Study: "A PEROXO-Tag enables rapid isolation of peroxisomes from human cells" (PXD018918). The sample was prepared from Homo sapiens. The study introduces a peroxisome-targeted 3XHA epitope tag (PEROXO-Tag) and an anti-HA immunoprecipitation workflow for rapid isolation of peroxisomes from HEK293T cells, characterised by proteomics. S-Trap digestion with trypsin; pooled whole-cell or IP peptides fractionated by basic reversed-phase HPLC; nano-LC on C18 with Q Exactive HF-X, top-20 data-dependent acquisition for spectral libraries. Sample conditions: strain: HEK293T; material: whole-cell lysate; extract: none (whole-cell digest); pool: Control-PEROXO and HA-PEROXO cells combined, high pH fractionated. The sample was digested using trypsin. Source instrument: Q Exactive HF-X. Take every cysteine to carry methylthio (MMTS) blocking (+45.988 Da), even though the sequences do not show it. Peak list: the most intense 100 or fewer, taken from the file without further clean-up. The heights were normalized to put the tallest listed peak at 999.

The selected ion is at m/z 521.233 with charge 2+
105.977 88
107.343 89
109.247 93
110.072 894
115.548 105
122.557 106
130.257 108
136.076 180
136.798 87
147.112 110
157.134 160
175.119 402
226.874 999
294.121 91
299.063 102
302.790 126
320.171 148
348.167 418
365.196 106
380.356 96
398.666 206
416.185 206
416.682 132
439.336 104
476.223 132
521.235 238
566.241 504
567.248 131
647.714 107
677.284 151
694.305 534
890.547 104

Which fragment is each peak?
y1 +R	175.119
y4 +CIE	566.241
y5 +Q	694.305
y6 2+ +H	416.185
b3 +[-17.0265]-QVH	348.167
b4 +Q	476.223
y5-NH3	677.284
a3	320.171
precursor 2+	521.235
int. VHQ	365.196
Imm-H	110.072
y4 M+1	567.248

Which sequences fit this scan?
[-17.0265]-QVHQCIER
Estimated confidence: almost certain, 98%